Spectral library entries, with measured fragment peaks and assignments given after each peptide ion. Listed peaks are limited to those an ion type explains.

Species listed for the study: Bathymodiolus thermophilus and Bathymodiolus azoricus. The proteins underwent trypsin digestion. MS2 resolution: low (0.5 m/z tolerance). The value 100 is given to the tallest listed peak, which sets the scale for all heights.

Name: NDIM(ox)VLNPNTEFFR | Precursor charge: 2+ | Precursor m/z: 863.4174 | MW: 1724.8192
mass/charge,int,label
322.32,4.0,y2
343.26,4.4,b3
469.33,5.9,y3
490.29,9.6,b4
561.30,5.0,a5
571.37,3.1,b5-H2O
589.31,22.1,b5
590.38,4.2,b5+i
598.38,3.8,y4
674.32,3.5,a6
684.49,5.3,b6-H2O
685.33,10.7,b6-NH3
686.38,2.6,b6-NH3+i
692.48,2.7,y11²⁺
699.43,5.7,y5
702.38,22.5,b6
703.35,7.4,b6+i
749.02,9.6,y12²⁺
798.44,4.5,b7-H2O
799.43,17.7,b7-NH3
800.37,4.2,b7-NH3+i
813.34,5.5,y6
816.45,29.8,b7
817.51,5.7,b7+i
892.45,3.3,y7-H2O
910.46,100.0,y7
911.47,33.4,y7+i
913.62,2.6,b8
1007.43,3.1,y8-NH3
1024.46,75.3,y8
1025.44,35.6,y8+i
1027.53,3.9,b9
1128.50,2.9,b10
1137.65,33.4,y9
1138.62,18.6,y9+i
1236.64,12.7,y10
1237.66,5.8,y10+i
1383.61,15.0,y11
1384.67,5.0,y11+i
1404.80,3.3,b12
1551.68,4.6,b13
ID confidence: almost certain, 99%

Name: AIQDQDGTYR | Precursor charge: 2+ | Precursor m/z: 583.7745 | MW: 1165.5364
mass/charge,int,label
313.27,5.5,b3
338.38,9.1,y2
482.98,28.6,y8-H2O²⁺
491.89,100.0,y8²⁺
496.29,13.5,y4
497.29,2.9,y4+i
548.32,3.9,y9²⁺
556.49,4.3,b5
574.59,44.6,precursor-H2O²⁺
611.43,11.6,y5
654.40,2.8,b6-NH3
671.41,10.5,b6
739.43,11.8,y6
829.52,5.1,b8
854.43,37.5,y7
855.43,13.1,y7+i
965.44,3.6,y8-NH3
982.42,24.3,y8
983.49,6.6,y8+i
992.46,13.0,b9
ID confidence: almost certain, 99%

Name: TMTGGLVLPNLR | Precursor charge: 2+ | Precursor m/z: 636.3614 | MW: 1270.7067
mass/charge,int,label
334.31,6.9,b3
499.33,57.5,y4
500.33,11.3,y4+i
520.36,11.9,y10²⁺
543.33,21.8,b6-H2O
544.22,7.4,b6-H2O+i
561.33,15.6,b6
612.47,61.1,y5
613.42,14.3,y5+i
627.16,100.0,precursor-H2O²⁺
642.35,14.7,b7-H2O
711.49,43.8,y6
712.41,14.9,y6+i
755.42,21.5,b8-H2O
773.49,23.4,b8
774.54,7.3,b8+i
881.61,9.5,y8
938.67,7.7,y9
1039.69,11.1,y10
1040.67,7.5,y10+i
ID confidence: almost certain, 99%